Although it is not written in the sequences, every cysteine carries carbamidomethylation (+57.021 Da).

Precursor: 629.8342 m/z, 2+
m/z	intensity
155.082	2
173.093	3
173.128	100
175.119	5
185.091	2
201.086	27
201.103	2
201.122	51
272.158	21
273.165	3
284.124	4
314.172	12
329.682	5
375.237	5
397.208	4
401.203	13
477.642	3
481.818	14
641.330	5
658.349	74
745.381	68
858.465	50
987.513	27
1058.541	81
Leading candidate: TVAELSPGEISR
Probability: 99%
Could also be: none found
Molecular formula: C53H91N15O20
Bond coverage: 7 of 11
Assigned peaks:
ion	m/z
internal-PG	155.082
internal-AE-CO	173.093
a2+	173.128
y1+	175.119
internal-SP	185.091
internal-AE	201.086
b2+	201.122
b3+	272.158
internal-PGE	284.124
internal-AEL	314.172
y6++	329.682
y3+	375.237
internal-PGEI	397.208
b4+	401.203
y6-NH3+	641.330
y6+	658.349
y7+	745.381
y8+	858.465
y9+	987.513
y10+	1058.541

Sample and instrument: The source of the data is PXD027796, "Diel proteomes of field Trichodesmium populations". Protease for the digest: trypsin. The spectra were recorded on Q Exactive HF.